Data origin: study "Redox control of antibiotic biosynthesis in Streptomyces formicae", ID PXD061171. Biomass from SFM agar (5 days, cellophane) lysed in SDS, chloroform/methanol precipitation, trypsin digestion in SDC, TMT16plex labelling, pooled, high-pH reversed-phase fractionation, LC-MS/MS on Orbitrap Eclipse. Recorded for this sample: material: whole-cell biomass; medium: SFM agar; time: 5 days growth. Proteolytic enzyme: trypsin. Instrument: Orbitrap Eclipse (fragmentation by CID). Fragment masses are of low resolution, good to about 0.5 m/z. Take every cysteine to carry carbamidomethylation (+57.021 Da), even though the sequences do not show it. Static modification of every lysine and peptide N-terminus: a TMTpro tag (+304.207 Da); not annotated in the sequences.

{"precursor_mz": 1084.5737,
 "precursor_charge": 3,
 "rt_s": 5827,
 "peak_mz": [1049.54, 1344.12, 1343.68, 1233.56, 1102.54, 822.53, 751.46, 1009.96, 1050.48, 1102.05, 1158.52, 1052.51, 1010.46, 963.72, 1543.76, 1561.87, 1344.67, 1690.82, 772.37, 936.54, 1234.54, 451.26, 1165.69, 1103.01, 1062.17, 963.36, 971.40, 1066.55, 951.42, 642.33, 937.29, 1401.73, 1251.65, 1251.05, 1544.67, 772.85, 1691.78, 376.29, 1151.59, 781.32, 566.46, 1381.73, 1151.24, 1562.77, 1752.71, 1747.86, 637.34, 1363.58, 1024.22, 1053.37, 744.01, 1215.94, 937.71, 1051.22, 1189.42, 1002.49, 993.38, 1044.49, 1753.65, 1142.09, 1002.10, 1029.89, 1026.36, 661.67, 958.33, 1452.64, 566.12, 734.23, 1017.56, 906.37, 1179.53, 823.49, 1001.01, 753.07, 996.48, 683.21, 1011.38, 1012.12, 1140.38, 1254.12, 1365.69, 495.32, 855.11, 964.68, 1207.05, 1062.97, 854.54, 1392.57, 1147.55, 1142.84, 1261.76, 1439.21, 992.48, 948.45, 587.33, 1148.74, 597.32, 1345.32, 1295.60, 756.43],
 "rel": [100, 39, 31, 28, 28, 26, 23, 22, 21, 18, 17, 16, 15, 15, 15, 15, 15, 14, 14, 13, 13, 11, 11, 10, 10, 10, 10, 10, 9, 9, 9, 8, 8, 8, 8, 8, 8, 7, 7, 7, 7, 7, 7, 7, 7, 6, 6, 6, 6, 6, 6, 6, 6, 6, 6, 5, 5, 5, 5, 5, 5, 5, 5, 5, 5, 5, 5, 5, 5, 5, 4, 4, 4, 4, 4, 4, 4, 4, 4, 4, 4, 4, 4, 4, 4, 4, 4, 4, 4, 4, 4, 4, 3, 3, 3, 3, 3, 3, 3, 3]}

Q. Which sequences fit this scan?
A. APNGYELPSPNVFGPLELTEANADK (0.99)

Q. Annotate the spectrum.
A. 451.26 -> y1+, 566.46 -> y2+, 587.33 -> b3+, 637.34 -> y3+, 751.46 -> y4+, 772.37 -> b12++ or y12-H2O++, 781.32 -> y12++, 822.53 -> y5+, 823.49 -> y5+ 13C, 855.11 -> y13++, 936.54 -> b6+, 951.42 -> y6+, 1009.96 -> y16++, 1049.54 -> b7+, 1050.48 -> b7+ 13C, 1052.51 -> y7+, 1053.37 -> y7+ 13C, 1102.54 -> y18++, 1142.09 -> b19-H2O++, 1151.24 -> b19++, 1158.52 -> y19++, 1165.69 -> y8+, 1233.56 -> b9+, 1234.54 -> b9+ 13C, 1344.12 -> b23++, 1543.76 -> b12+, 1544.67 -> b12+ 13C, 1561.87 -> y12+, 1562.77 -> y12+ 13C, 1690.82 -> b13+, 1691.78 -> b13+ 13C, 1747.86 -> b14+

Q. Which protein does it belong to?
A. Choice-of-anchor A family protein (KY5_0764, A0A291Q2F1), residues 449 to 473.

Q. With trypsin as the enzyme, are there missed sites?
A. No.